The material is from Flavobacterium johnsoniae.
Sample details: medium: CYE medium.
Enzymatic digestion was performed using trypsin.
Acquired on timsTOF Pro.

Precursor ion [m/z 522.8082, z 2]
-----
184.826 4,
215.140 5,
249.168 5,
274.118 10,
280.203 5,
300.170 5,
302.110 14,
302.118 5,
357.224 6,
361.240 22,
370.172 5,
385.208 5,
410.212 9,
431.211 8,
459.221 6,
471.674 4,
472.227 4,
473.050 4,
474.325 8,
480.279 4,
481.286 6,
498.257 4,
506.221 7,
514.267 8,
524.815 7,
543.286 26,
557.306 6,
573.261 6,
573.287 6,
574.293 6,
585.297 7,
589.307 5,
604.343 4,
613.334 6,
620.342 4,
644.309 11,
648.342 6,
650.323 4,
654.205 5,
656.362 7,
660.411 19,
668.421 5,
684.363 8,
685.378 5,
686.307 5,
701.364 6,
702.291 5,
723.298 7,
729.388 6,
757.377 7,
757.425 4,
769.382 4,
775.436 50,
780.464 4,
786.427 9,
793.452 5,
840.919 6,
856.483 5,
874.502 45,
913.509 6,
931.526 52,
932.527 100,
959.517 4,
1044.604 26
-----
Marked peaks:
| m/z | ion |
|---|---|
| 361.24 | y3 |
| 385.21 | b4 |
| 474.33 | y4 |
| 514.27 | internal VDWI |
| 660.41 | y5 |
| 684.36 | b6 |
| 757.43 | y6-18 |
| 775.44 | y6 |
| 856.48 | y7-18 |
| 874.50 | y7 |
| 913.51 | y8-18 |
| 931.53 | y8 |
| 1044.60 | precursor |
First choice: IGVDWIITK [secure]
Elemental formula: C50H81N11O13 | Calculated monoisotopic mass: 1043.6015 Da | Precursor mass error: +0.3 ppm | Matched intensity: 38% | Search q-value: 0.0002 | Protein: Uncharacterized protein (BKM63_05670, A0A1J7CLD9) | Observed mass: 1043.602 Da